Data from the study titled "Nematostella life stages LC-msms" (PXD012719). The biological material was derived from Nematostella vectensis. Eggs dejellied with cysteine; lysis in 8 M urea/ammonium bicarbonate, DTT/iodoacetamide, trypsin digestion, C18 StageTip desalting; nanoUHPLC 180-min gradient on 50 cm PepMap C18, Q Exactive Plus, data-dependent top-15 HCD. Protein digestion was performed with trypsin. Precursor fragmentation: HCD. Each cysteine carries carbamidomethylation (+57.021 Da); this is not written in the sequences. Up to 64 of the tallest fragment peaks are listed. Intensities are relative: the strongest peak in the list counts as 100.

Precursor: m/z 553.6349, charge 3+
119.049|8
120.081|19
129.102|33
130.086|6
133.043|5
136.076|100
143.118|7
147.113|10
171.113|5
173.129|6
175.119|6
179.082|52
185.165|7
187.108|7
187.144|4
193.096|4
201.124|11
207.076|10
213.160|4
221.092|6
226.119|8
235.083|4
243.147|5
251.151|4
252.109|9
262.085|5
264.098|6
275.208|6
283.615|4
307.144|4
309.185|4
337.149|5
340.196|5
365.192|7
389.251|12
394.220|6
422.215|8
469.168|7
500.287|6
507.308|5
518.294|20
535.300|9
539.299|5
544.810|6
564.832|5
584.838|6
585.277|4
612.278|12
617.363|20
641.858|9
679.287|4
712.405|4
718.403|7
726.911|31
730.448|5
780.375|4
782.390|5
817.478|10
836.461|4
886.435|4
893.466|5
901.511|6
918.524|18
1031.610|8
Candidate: [Carbamyl]-YGINHITSLVENKK (fairly confident)
Mods: carbamylation on the N-terminus | Mass error: +2.5 ppm | Bonds covered: 13 of 13 | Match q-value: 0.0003 | Protein's organism: Nematostella vectensis
Fragment ions:
y(1)-H2O 129.102
y(1)-NH3 130.086
imm Y 136.076
GI-CO internal 143.118
y(1) 147.113
GI internal 171.113
SL-CO internal 173.129
a(1) 179.082
LV-CO internal 185.165
SL internal 201.124
b(1) 207.076
LV internal 213.160
NK internal 243.147
HI internal 251.151
NH internal 252.109
b(2) 264.098
y(2) 275.208
y(5)++ 309.185
INH internal 365.192
y(3) 389.251
GINH internal 422.215
y(4)-H2O 500.287
y(9)-H2O++ 507.308
y(4) 518.294
y(10)++ 584.838
y(5) 617.363
y(11)++ 641.858
y(13)-NH3++ 718.403
y(13)++ 726.911
y(6) 730.448
y(7) 817.478
y(8) 918.524
y(9) 1031.610